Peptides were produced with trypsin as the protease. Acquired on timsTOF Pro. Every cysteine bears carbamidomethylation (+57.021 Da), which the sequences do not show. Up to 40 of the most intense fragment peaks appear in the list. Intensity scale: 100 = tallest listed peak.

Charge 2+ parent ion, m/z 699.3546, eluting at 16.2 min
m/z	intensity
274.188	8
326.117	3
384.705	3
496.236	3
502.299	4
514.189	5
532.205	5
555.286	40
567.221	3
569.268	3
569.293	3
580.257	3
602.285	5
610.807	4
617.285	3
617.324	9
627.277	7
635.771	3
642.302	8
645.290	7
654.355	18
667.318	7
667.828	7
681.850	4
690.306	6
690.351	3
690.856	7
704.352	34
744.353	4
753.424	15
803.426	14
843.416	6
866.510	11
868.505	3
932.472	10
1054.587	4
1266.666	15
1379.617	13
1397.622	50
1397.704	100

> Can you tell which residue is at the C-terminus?
It is arginine (R).

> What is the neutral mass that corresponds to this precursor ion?
Multiplying (m/z − 1.00728) by 2 gives a neutral mass of 1396.695 Da.

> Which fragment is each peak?
555.286,y5
654.355,y6
753.424,y7
866.510,y8
1054.587,y10
1266.666,y12
532.205,b5
645.290,b6
744.353,b7
326.117,b3-18
514.189,b5-18
627.277,b6-18
690.351,prec-18^2
1397.704,prec

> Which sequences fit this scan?
1. MPDSTIVVPEPGR, 0.99
Likely interfering peptide: GGFGM[+15.9949]EVSDLDVR (2+), giving y2 274.188, y4 502.299, y5 617.324, y6 704.352, y7 803.426, y8 932.472